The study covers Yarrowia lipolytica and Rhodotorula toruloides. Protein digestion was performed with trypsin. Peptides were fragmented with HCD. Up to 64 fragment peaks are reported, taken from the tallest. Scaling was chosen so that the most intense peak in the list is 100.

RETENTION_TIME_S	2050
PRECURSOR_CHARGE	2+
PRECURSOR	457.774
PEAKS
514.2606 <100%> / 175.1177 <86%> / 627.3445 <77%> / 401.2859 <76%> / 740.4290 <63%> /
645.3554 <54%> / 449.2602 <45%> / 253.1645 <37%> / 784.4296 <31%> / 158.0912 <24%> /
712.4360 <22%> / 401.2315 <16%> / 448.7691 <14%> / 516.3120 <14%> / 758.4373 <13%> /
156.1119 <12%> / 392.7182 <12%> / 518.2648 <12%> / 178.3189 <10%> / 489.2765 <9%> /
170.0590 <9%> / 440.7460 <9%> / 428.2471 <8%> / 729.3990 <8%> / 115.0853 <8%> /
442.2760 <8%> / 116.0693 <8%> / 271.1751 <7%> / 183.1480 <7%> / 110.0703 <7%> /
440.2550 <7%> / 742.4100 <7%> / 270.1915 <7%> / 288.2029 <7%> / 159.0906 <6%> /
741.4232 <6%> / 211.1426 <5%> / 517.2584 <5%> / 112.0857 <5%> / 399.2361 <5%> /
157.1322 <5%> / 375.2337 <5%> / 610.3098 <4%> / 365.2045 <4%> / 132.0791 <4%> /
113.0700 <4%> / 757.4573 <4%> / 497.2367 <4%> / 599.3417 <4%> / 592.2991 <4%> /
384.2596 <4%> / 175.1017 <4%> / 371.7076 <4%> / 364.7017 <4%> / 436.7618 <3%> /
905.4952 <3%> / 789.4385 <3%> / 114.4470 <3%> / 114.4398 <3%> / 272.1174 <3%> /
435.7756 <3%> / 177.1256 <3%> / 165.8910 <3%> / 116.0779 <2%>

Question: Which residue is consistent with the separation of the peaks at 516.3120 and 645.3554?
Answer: For a gap of 129.0434, the match is glutamate (E), with residue mass 129.0426.

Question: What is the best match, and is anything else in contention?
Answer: IREDLLR (prob. 99%)

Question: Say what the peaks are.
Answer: 175.1177 y1+, 288.2029 y2+, 401.2859 y3+, 516.3120 y4+, 645.3554 y5+, 401.2315 y6++, 270.1915 b2+, 399.2361 b3+, 514.2606 b4+, 627.3445 b5+, 740.4290 b6+, 158.0912 y1-NH3+, 271.1751 y2-NH3+, 384.2596 y3-NH3+, 784.4296 y6-NH3+, 392.7182 y6-NH3++, 253.1645 b2-NH3+, 497.2367 b4-NH3+, 712.4360 a6+, 448.7691 precursor-H2O++, 449.2602 precursor-NH3++, 112.0857 immonium R-NH3